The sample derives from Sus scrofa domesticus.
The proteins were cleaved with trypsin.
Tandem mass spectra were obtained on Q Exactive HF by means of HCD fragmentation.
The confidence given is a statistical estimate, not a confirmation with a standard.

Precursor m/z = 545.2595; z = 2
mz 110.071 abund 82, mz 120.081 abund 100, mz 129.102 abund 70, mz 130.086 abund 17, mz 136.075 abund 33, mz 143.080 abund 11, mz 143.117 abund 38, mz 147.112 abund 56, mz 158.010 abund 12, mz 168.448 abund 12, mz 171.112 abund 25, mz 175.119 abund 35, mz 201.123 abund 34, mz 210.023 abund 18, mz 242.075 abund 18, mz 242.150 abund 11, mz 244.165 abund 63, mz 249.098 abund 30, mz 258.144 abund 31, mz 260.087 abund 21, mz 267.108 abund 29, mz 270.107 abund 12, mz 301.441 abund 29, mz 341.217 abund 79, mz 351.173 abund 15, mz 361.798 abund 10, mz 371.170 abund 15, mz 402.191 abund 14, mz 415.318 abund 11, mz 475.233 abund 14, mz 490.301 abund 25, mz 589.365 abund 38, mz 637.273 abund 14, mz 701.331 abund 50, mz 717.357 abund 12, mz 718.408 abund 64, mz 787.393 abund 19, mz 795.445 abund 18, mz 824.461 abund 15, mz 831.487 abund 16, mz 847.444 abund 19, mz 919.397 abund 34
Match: AVSMPENWR (95%)
Cleavages seen: 5 of 8
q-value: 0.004
Residues the ladder does not order: A1-V2, P5-E6, N7-W8
Fragment ions:
| m/z | ion |
|---|---|
| 143.117 | a2 |
| 171.112 | b2 |
| 175.119 | y1 |
| 258.144 | b3 |
| 351.173 | y5²⁺ |
| 371.170 | b4-H2O |
| 475.233 | y3 |
| 701.331 | y5 |
| 919.397 | y7 |